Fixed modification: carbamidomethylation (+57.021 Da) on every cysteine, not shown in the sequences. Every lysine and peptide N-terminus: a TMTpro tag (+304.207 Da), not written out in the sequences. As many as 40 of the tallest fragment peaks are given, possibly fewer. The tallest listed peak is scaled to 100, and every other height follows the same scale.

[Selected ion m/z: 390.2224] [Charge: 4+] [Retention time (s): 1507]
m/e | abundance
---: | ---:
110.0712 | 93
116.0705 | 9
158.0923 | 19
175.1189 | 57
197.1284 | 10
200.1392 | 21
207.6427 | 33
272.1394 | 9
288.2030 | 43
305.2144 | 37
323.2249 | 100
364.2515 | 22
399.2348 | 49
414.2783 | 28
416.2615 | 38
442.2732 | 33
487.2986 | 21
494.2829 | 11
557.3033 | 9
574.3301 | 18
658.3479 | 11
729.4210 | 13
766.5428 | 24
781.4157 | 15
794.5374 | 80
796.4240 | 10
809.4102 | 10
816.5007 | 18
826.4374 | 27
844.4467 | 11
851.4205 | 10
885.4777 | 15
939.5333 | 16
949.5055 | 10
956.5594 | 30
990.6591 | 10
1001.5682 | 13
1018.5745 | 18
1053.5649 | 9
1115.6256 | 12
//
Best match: NIHESVSAQIR
Certainty: 99%
Could also be: none found
Precursor error: +0.6 ppm
Share of listed intensity explained: 41%
Protein match: calcium/calmodulin-dependent protein kinase (Camk1d, A6JLY7)
Protein positions: 288-298
Protein's organism: Rattus norvegicus
Residues the ladder does not order: N1-S5
Fragment ions: 110.0712 -> H immonium | 158.0923 -> y1-NH3 | 175.1189 -> y1 | 288.2030 -> y2 | 305.2144 -> cleaved tag | 399.2348 -> y3-NH3 | 416.2615 -> y3 | 487.2986 -> y4 | 557.3033 -> y5-NH3 | 574.3301 -> y5 | 781.4157 -> b4-NH3 | 885.4777 -> b5 | 1053.5649 -> b7-H2O

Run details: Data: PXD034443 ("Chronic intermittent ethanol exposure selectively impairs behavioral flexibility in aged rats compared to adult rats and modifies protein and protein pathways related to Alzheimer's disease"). Material from Rattus norvegicus was analysed. Recorded for this sample: material: hippocampus; time: aged (70 weeks old at start); tmt mix: ethanol gavage and water gavage rats; fraction: 23. The proteins were cleaved with trypsin. The measurements were made on Q Exactive HF.